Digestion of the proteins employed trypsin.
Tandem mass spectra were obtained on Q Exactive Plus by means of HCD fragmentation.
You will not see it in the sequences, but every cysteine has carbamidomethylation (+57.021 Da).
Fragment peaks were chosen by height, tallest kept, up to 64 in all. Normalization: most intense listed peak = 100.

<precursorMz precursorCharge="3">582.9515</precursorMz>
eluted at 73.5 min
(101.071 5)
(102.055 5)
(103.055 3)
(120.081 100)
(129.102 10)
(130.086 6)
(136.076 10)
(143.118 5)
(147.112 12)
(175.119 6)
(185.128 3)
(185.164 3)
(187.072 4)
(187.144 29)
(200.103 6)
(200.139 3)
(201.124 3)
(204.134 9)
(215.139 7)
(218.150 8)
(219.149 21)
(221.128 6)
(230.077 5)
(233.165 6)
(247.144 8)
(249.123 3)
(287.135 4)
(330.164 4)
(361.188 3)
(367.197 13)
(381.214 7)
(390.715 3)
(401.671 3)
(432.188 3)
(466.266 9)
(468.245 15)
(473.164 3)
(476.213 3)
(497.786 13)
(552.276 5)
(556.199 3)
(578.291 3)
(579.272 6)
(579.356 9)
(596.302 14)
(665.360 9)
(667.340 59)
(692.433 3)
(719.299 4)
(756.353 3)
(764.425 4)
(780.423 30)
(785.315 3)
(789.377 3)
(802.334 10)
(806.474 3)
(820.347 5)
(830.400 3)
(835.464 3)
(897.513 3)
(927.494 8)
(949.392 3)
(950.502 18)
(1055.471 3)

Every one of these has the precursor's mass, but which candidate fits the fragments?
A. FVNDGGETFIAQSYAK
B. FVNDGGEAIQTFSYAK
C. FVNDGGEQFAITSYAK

Choose A, FVNDGGETFIAQSYAK. Counting the matched b and y ions gives 14 for A, 8 for B and 8 for C.

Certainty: firm, 99%
Ions assigned:
101.071 → Imm-Q
102.055 → Imm-E
120.081 → Imm-F
129.102 → y1-H2O
130.086 → y1-NH3
136.076 → Imm-Y
147.112 → y1
185.128 → int IA
187.072 → int GE
200.103 → int AQ
200.139 → y2-H2O
201.124 → y2-NH3
218.150 → y2
219.149 → a2
221.128 → int TF-CO
230.077 → int ND
247.144 → b2
249.123 → int TF
287.135 → int AQS
361.188 → b3
381.214 → y3
390.715 → y7++
468.245 → y4
476.213 → b4
578.291 → y5-H2O
579.272 → y5-NH3
596.302 → y5
667.340 → y6
719.299 → b7
780.423 → y7
802.334 → b8-H2O
820.347 → b8
927.494 → y8